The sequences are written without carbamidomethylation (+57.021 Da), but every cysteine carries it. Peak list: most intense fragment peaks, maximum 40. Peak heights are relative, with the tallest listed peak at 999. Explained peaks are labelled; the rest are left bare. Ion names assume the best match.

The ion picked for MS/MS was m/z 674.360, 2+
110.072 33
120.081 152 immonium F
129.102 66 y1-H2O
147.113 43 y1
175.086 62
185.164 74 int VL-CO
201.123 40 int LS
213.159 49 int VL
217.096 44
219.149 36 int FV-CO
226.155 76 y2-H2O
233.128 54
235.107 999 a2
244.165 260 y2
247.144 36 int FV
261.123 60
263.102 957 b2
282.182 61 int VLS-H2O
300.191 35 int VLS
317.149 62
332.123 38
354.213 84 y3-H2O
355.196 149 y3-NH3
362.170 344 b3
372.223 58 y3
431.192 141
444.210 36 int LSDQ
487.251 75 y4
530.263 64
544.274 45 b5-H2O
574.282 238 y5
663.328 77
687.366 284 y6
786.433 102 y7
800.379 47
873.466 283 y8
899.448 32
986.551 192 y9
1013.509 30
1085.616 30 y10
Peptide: DFVLSVLSDQPK
Match confidence: very strong
Mods: none | Formula: C61H98N14O20 | Calculated monoisotopic mass: 1346.7082 Da | Bonds covered: 10 of 11 | Protein's organism: Homo sapiens | Neutral mass: 1346.705 Da | Stretches of unproven order: D1-F2

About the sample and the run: Sample species: Homo sapiens. For these spectra the fragmentation method was HCD.